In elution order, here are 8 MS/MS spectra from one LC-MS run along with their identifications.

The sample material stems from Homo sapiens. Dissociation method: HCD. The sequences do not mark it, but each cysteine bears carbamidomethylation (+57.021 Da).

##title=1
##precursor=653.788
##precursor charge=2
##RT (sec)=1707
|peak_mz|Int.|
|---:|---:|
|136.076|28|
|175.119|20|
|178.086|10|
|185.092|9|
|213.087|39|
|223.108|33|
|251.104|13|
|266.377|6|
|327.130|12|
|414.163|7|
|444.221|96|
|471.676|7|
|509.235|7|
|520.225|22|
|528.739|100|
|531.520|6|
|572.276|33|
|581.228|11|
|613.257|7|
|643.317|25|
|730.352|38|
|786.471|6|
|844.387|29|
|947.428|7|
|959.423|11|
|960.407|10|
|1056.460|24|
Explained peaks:
- imm Y, 136.076
- y1, 175.119
- internal-SP, 185.092
- internal-PD, 213.087
- a2, 223.108
- b2, 251.104
- internal-PDN, 327.130
- internal-SPDN, 414.163
- y4, 444.221
- y10-NH3++, 520.225
- y10++, 528.739
- y5, 572.276
- internal-PDNSAQ, 613.257
- y6, 643.317
- y7, 730.352
- y8, 844.387
- y9, 959.423
- b9, 960.407
- y10, 1056.460
Candidate sequences: {"YSPDNSAQPGDR": "secure"}
Source protein: 2-oxoadipate dehydrogenase complex component E1 (DHTKD1, Q96HY7)

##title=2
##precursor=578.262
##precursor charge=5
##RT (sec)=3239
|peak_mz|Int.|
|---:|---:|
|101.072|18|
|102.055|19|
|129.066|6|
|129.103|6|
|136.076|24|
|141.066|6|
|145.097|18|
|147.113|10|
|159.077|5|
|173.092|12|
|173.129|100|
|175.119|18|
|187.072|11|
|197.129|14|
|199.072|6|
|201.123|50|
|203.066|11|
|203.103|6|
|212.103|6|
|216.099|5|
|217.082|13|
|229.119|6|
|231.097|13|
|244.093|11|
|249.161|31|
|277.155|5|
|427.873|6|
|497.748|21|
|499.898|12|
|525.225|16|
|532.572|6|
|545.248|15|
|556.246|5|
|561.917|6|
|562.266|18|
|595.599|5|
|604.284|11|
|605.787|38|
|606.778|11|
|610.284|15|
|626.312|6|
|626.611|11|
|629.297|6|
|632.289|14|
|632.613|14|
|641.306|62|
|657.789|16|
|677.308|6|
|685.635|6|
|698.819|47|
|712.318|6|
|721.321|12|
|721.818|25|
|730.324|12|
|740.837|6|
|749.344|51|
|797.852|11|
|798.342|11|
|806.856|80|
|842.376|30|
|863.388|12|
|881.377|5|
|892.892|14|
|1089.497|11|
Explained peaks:
- imm Q, 101.072
- imm E, 102.055
- internal-AS-H2O, 141.066
- internal-TA-CO, 145.097
- internal-AS, 159.077
- internal-TA, 173.092
- a2, 173.129
- y1, 175.119
- internal-AD, 187.072
- internal-ES-H2O, 199.072
- b2, 201.123
- internal-SD, 203.066
- internal-TE-CO, 203.103
- internal-NT, 216.099
- internal-ES, 217.082
- internal-LD, 229.119
- internal-TE, 231.097
- internal-DQ, 244.093
- y11+++, 427.873
- y8++, 497.748
- y13+++, 499.898
- y15+++, 561.917
- y9++, 562.266
- y16+++, 595.599
- y10++, 605.787
- b6-H2O, 626.312
- y11++, 641.306
- y12++, 698.819
- y13-NH3++, 740.837
- y13++, 749.344
- y14-H2O++, 797.852
- y14-NH3++, 798.342
- y14++, 806.856
- y15++, 842.376
- y16++, 892.892
Candidate sequences: {"SLLDNTESDQTADTDASESHHSTNRR": "probable"}
Source protein: RNA-binding protein FXR1 (FXR1, P51114)

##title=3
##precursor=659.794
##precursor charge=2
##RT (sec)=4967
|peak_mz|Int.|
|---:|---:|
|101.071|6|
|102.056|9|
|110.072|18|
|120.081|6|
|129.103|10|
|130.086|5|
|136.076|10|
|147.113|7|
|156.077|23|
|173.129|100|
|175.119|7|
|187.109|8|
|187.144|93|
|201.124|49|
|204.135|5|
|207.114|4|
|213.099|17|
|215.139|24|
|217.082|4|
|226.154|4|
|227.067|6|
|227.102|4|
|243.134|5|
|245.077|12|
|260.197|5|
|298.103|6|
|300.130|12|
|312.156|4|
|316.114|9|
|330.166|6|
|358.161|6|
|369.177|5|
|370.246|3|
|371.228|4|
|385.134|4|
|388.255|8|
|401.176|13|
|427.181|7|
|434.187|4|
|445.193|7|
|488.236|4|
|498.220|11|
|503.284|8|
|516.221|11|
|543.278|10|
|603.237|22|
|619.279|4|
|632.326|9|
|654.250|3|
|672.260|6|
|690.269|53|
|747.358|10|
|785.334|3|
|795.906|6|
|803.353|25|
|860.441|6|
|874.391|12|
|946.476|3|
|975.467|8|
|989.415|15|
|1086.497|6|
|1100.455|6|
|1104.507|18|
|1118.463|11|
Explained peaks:
- imm E, 102.056
- imm H, 110.072
- y1, 156.077
- a2, 173.129
- b2, 201.124
- y2, 213.099
- internal-LE-CO, 215.139
- internal-DT, 217.082
- internal-ED-H2O, 227.067
- internal-LE, 243.134
- internal-ED, 245.077
- internal-EDA-H2O, 298.103
- y3, 300.130
- b3-H2O, 312.156
- internal-EDA, 316.114
- b3, 330.166
- internal-LED, 358.161
- y4, 401.176
- b4-H2O, 427.181
- b4, 445.193
- b5-H2O, 498.220
- y6, 603.237
- y7-H2O, 672.260
- y7, 690.269
- y8, 803.353
- y9, 874.391
- y10, 989.415
- y11-H2O, 1100.455
- y11, 1118.463
Candidate sequences: {"SLEDALSSDTSGH": "secure"}
Source protein: Annexin A6 (ANXA6, P08133)

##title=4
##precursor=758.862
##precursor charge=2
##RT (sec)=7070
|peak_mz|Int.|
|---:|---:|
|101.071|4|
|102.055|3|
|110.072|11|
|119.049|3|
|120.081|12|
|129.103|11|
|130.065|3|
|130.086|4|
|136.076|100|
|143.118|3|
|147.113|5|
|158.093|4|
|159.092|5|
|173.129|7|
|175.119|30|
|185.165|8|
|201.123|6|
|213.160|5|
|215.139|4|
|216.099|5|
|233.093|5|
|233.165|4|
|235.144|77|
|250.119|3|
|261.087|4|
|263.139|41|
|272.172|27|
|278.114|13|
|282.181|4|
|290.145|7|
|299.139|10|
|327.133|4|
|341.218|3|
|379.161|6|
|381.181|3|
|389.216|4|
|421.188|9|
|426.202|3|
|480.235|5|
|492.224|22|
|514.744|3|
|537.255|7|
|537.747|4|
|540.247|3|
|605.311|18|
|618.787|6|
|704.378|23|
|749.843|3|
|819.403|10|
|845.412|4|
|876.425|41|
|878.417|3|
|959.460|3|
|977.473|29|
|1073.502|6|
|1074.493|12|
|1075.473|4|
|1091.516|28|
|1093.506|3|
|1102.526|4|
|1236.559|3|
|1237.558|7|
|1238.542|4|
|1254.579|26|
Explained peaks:
- imm Y, 136.076
- y1-NH3, 158.093
- y1, 175.119
- internal-VL-CO, 185.165
- internal-VL, 213.160
- internal-NT, 216.099
- a2, 235.144
- internal-YN-CO, 250.119
- b2, 263.139
- internal-YN, 278.114
- y2, 290.145
- internal-YY-CO, 299.139
- internal-YY, 327.133
- internal-YNT, 379.161
- y3, 421.188
- b3, 426.202
- y9-H2O++, 480.235
- y4, 492.224
- y10-H2O++, 537.255
- y10-NH3++, 537.747
- b4, 540.247
- y5, 605.311
- y11-H2O++, 618.787
- y6, 704.378
- y7, 819.403
- y8, 876.425
- y9-H2O, 959.460
- y9, 977.473
- y10-H2O, 1073.502
- y10-NH3, 1074.493
- y10, 1091.516
- y11-H2O, 1236.559
- y11-NH3, 1237.558
- y11, 1254.579
Candidate sequences: {"VYYNTGDVLAMDR": "secure"}
Source protein: Long-chain fatty acid transport protein 5 (SLC27A5, Q9Y2P5)

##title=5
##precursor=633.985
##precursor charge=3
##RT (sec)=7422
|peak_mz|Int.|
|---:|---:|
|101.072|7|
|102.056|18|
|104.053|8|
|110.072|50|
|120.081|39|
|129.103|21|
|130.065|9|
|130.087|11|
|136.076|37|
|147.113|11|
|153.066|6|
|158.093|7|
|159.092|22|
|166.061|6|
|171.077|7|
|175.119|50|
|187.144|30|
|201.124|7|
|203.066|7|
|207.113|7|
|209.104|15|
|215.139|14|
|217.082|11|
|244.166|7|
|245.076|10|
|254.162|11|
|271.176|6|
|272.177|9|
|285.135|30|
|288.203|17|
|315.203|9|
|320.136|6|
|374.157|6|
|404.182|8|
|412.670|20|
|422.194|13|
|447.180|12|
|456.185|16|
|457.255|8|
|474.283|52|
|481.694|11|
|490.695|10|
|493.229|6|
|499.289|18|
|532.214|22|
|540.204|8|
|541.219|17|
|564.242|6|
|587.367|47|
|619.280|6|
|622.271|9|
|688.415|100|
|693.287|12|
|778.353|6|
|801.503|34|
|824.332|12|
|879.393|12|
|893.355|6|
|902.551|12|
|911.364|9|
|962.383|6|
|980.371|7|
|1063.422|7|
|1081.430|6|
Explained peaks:
- imm E, 102.056
- imm H, 110.072
- imm F, 120.081
- y1-NH3, 158.093
- imm W, 159.092
- y1, 175.119
- internal-TL-CO, 187.144
- internal-SD, 203.066
- internal-HA, 209.104
- internal-TL, 215.139
- internal-ES, 217.082
- y2-NH3, 271.176
- b2, 285.135
- y2, 288.203
- b3-H2O, 404.182
- b7++, 412.670
- b3, 422.194
- b8-H2O++, 447.180
- b8++, 456.185
- y3-NH3, 457.255
- y3, 474.283
- b9-H2O++, 490.695
- b4, 493.229
- b10-H2O++, 541.219
- y4, 587.367
- b5, 622.271
- y5, 688.415
- y6, 801.503
- b7, 824.332
- b8-H2O, 893.355
- y7, 902.551
- b8, 911.364
- b10-H2O, 1081.430
Candidate sequences: {"FHHAESDSSTLTLWLR": "secure"}
Source protein: Nucleoside diphosphate-linked moiety X motif 6 (NUDT6, P53370)

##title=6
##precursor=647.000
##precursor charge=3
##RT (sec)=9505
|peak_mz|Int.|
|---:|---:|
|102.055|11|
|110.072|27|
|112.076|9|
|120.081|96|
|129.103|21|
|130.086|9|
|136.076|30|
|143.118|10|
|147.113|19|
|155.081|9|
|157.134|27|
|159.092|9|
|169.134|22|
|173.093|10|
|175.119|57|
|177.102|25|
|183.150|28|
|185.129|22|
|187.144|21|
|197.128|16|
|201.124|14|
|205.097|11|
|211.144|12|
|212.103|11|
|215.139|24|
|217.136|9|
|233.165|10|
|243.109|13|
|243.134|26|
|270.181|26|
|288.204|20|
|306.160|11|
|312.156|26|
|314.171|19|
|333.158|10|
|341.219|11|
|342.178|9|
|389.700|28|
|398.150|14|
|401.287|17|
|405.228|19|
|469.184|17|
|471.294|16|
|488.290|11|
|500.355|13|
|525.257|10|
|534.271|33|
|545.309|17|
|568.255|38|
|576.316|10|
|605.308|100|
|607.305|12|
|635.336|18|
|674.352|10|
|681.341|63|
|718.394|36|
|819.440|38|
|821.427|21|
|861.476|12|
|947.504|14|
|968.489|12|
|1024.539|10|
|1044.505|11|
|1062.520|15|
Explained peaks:
- imm E, 102.055
- imm H, 110.072
- y1, 175.119
- y2, 306.160
- internal-PVD, 312.156
- internal-LAE, 314.171
- b7++, 389.700
- b3, 398.150
- y3, 405.228
- b4, 469.184
- b10++, 525.257
- y4, 534.271
- b5, 568.255
- y5, 605.308
- b6, 681.341
- y6, 718.394
- y7, 819.440
- y9, 947.504
- y10, 1062.520
Candidate sequences: {"MEHAVLPVDGATLAEVMR": "secure"}
Source protein: Clustered mitochondria protein homolog (CLUH, O75153)

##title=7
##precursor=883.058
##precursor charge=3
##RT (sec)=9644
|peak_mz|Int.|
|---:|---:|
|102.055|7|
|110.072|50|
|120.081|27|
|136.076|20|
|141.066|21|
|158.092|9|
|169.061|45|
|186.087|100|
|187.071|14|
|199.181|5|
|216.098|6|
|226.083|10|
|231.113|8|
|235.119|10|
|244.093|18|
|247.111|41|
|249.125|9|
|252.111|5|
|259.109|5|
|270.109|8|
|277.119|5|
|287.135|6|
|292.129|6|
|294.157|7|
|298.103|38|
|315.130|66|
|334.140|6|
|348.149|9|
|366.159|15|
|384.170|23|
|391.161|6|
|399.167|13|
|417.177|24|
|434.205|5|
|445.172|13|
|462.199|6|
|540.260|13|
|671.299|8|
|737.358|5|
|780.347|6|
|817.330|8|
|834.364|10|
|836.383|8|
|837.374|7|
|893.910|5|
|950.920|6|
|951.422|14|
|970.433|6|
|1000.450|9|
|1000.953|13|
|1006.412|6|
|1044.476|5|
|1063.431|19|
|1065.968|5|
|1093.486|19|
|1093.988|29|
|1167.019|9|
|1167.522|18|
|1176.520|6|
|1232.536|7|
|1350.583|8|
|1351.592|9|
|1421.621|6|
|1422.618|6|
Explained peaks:
- imm E, 102.055
- imm H, 110.072
- imm F, 120.081
- imm Y, 136.076
- a2, 158.092
- b2-NH3, 169.061
- b2, 186.087
- internal-GE, 187.071
- internal-NE-CO, 216.098
- internal-NE-H2O, 226.083
- internal-HP, 235.119
- internal-NE, 244.093
- y2, 247.111
- internal-EF-CO, 249.125
- internal-NH, 252.111
- internal-EF-H2O, 259.109
- internal-EF, 277.119
- a3, 287.135
- internal-GVH, 294.157
- b3-NH3, 298.103
- b3, 315.130
- internal-EFG, 334.140
- y3-H2O, 366.159
- y3, 384.170
- internal-NEF, 391.161
- a4, 434.205
- b4-NH3, 445.172
- b4, 462.199
- y5, 540.260
- y6, 671.299
- y7, 834.364
- y18++, 950.920
- y19++, 1000.450
- y19++ isotope, 1000.953
- y9, 1006.412
- y10, 1063.431
- y21++, 1093.486
- y21++ isotope, 1093.988
- y22++, 1167.019
- y22++ isotope, 1167.522
- y11, 1176.520
- y13, 1350.583
- y13 isotope, 1351.592
- y14, 1421.621
- y14 isotope, 1422.618
Candidate sequences: {"ANEFGEVDLNHASSLGGDYMGVHPM": "secure"}
Source protein: Bile acid-CoA:amino acid N-acyltransferase (BAAT, Q14032)

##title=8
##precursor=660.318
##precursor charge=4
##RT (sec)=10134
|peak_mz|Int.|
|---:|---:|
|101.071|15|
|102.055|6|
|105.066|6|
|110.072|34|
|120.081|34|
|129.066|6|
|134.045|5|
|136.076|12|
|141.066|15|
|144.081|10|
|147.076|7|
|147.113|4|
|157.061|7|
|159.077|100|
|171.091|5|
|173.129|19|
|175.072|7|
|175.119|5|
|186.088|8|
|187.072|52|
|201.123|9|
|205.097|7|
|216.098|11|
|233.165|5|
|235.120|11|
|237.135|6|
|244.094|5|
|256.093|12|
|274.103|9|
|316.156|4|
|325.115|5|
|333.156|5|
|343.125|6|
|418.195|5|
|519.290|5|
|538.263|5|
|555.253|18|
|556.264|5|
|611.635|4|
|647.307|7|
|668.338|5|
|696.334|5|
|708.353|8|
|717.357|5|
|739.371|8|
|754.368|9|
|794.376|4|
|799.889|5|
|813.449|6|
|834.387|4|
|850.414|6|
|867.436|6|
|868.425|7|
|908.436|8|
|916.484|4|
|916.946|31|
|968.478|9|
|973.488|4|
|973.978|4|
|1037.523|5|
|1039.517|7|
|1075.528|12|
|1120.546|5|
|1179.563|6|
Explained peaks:
- imm Q, 101.071
- imm H, 110.072
- imm F, 120.081
- y1, 134.045
- internal-SS-CO, 147.076
- internal-SS-H2O, 157.061
- a2, 159.077
- internal-SS, 175.072
- internal-QG, 186.088
- b2, 187.072
- internal-GF, 205.097
- internal-SQ, 216.098
- internal-PH, 235.120
- internal-HV, 237.135
- y2-H2O, 244.094
- b3-H2O, 256.093
- b3, 274.103
- internal-QGF, 333.156
- b4-H2O, 343.125
- y4, 418.195
- y5, 555.253
- y16+++, 611.635
- internal-PHFQH, 647.307
- y6, 668.338
- y19+++, 717.357
- y7, 739.371
- internal-PHFQHF, 794.376
- y14++, 799.889
- y8-NH3, 850.414
- y8, 867.436
- y15++, 868.425
- y16-NH3++, 908.436
- y16++, 916.946
- y9, 968.478
- y17++, 973.488
- y10, 1039.517
- y19++, 1075.528
Candidate sequences: {"DASSQGFLPHFQHFATQAIHVGQD": "secure"}
Source protein: Cystathionine gamma-lyase (CTH, P32929)